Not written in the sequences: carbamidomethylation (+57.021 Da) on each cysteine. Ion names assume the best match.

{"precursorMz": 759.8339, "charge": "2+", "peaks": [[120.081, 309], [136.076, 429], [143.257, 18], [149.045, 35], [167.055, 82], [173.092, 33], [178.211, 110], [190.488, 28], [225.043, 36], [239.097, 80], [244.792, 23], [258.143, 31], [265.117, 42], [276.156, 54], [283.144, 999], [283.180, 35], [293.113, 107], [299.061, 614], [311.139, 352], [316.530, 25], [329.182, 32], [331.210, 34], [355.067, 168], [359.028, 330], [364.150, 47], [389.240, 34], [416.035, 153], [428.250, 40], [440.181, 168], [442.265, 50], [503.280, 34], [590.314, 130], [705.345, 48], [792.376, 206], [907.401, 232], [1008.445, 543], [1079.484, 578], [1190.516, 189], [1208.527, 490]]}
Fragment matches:
- 276.16: y2 +EK
- 389.24: y3 +L
- 503.28: y4 +N
- 590.31: y5 +S
- 705.35: y6 +D
- 792.38: y7 +S
- 907.40: y8 +D
- 1008.45: y9 +T
- 1079.48: y10 +A
- 1208.53: y11 +E
- 311.14: b2 +FY
- 440.18: b3 +E
- 258.14: y2-H2O
- 1190.52: y11-H2O
- 283.14: a2
- 173.09: AT internal
- 265.12: YE-CO internal
- 293.11: YE internal
- 364.15: YEA internal
- 120.08: Imm-F
- 136.08: Imm-Y
Peptide candidates:
#1 FYEATDSDSNLEK - 99%
Modified residues: none | Calculated monoisotopic mass: 1517.6522 Da | Error: +0.7 ppm | Explained intensity: 73% | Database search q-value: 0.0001 | Protein match: poly(ADP-ribose) glycohydrolase (LOC113497259, A0A7E5VW13) | Observed mass: 1517.653 Da | Order not shown by the fragments: F1-Y2, E12-K13

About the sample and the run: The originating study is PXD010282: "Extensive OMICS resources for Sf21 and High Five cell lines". The study covers Spodoptera frugiperda and Trichoplusia ni. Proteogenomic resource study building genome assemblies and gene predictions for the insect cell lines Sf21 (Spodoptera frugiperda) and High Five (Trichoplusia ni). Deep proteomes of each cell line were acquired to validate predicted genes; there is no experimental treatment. Sample conditions: strain: High Five; material: cells; extract: tryptic peptides, high pH reversed-phase prefractionated; method: MaxQuant Andromeda peak list, HCD FTMS. Enzymatic digestion was performed using trypsin. Peaks come from MaxQuant's processed lists, in which most multiply charged fragments are given as 1+.